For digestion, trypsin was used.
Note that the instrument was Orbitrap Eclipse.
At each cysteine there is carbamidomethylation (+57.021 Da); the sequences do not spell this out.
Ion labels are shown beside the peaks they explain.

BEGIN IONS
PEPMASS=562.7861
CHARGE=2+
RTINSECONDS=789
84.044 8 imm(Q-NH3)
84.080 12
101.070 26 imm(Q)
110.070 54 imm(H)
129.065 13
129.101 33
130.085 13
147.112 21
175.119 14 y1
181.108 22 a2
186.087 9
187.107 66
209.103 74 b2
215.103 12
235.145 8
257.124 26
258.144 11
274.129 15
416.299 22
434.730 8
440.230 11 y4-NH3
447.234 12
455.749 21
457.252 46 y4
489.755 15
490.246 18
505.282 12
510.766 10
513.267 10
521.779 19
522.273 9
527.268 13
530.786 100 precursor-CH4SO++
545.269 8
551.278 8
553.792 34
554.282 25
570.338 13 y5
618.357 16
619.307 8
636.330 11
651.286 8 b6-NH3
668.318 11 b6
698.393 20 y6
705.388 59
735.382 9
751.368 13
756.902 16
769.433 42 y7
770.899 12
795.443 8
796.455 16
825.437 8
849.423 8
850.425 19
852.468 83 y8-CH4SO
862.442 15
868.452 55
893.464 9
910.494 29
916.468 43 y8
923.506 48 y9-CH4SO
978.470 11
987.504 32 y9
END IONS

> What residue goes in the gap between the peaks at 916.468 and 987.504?
Gap 71.036: alanine (A), residue mass 71.037.

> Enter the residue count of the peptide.
Its length is 10 residues.

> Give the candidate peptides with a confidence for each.
HAM(+15.99)AQIPANR
Estimated probability: 0.99

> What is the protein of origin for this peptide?
3-oxoacyl-[acyl-carrier-protein] reductase (TGME49_217740, A0A125YUN8), residues 329 to 338.

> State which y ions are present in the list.
y1, y4, y5, y6, y7, y8 and y9.

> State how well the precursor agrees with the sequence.
The theoretical m/z is 562.7851, which gives an error of +1.8 ppm.

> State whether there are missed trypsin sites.
No site was missed.